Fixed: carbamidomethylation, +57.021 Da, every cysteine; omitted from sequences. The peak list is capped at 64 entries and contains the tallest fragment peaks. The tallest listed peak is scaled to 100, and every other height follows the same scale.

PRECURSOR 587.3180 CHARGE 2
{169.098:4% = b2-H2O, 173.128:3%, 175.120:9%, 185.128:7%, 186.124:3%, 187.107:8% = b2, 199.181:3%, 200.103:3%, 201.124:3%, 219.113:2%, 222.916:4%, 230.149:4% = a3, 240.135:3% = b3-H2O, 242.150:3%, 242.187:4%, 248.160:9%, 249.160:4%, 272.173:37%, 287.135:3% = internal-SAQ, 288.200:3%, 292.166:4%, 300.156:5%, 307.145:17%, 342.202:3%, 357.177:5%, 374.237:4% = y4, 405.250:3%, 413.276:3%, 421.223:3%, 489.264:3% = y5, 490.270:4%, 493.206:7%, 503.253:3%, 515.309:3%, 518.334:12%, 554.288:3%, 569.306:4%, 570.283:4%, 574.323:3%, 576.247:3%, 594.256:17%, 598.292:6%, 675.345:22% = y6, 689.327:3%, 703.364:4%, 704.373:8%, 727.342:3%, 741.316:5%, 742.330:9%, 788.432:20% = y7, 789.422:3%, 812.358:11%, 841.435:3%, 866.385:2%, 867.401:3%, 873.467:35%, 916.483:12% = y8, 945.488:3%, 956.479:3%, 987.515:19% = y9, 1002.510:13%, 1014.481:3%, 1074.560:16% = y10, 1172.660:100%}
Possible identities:
1) VSAQLWDAGVK (99%)
Mods: none | Monoisotopic mass: 1172.6190 Da | Error: +2.1 ppm | Explained intensity: 22% | Cleavages seen: 7 of 10 | Protein match: Histidine--tRNA ligase, mitochondrial (BJF96_g4723, A0A2J8F0I2) | Position in protein: 403-413 | Protein's organism: Verticillium dahliae

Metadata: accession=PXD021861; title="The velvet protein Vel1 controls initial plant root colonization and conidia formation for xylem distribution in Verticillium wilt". Taxonomy: Verticillium dahliae JR2. Sample conditions: strain: JR2; material: mycelium; medium: potato dextrose medium; time: 72 h growth; extract: GFP-Trap affinity pull-down. The digest was prepared with trypsin. The peptides were measured on Q Exactive HF. Processing: isotope clusters collapsed and converted to charge 1; other peaks left as measured.